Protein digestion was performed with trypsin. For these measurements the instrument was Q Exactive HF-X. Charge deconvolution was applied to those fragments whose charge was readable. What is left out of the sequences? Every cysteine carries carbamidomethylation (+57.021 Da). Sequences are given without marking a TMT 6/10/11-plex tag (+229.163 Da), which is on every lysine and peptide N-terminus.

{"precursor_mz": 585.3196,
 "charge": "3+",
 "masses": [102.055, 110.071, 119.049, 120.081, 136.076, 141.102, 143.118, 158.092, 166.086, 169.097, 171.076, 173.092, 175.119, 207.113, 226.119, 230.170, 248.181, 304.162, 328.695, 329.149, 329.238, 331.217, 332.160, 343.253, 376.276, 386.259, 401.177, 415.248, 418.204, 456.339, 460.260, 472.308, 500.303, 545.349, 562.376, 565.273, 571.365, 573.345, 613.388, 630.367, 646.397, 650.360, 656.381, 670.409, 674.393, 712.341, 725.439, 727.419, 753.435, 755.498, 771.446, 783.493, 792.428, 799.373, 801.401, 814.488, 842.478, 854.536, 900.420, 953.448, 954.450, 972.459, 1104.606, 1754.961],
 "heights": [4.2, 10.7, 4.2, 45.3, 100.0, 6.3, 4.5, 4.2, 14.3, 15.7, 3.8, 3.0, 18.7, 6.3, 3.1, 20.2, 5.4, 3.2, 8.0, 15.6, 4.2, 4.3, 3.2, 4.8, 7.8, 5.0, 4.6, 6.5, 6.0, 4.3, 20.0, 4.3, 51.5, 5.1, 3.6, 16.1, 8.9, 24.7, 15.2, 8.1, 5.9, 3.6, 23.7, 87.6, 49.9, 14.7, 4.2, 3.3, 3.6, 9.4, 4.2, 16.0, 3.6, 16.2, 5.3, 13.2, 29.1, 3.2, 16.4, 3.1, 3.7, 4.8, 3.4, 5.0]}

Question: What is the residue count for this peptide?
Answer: 14 residues.

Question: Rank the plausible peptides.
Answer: VGNLGLATSFFNER - confident, 99%

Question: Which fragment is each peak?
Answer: [(175.119, "y(1)"), (304.162, "y(2)"), (418.204, "y(3)"), (565.273, "y(4)"), (712.341, "y(5)"), (799.373, "y(6)"), (900.420, "y(7)"), (329.238, "b(1)"), (386.259, "b(2)"), (500.303, "b(3)"), (613.388, "b(4)"), (670.409, "b(5)"), (783.493, "b(6)"), (854.536, "b(7)"), (158.092, "y(1)-NH3"), (401.177, "y(3)-NH3"), (953.448, "y(8)-H2O"), (472.308, "a(3)"), (755.498, "a(6)"), (173.092, "internal AT"), (102.055, "E immonium"), (120.081, "F immonium"), (230.170, "tag ion"), (954.450, "y(8)-H2O+i")]

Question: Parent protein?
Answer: ATP-dependent RNA helicase DDX3X (DDX3X, O00571), residues 535 to 548.

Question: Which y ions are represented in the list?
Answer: y1, y2, y3, y4, y5, y6 and y7.